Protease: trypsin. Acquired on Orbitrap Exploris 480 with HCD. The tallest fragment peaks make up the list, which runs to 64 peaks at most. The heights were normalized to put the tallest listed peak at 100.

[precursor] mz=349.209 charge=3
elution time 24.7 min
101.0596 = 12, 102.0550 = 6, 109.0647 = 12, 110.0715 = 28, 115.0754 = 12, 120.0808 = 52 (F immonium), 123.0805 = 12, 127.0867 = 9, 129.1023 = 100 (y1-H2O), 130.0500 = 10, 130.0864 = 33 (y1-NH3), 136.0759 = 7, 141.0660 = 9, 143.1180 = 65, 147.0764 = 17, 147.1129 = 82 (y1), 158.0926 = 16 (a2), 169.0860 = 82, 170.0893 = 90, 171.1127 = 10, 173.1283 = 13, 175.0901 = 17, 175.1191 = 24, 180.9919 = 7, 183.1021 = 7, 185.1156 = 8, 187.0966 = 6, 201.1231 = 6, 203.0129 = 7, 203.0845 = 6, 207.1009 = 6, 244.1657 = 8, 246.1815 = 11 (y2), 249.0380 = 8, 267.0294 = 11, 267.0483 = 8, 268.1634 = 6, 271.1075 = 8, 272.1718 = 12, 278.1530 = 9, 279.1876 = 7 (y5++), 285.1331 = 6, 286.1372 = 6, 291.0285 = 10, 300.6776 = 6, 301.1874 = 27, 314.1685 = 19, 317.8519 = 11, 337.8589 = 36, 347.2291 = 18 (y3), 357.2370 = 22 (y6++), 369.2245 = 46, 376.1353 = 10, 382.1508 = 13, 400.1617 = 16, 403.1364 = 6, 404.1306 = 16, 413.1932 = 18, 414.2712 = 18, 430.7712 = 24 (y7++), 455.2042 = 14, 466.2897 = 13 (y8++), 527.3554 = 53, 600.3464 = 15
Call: NAFRPLTVK
Confidence: 99%
Also possible: n/a
Modifications: none | Calculated mass: 1044.6080 Da | Bonds covered: 7 of 8 | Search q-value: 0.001 | Residues the ladder does not order: P5-L6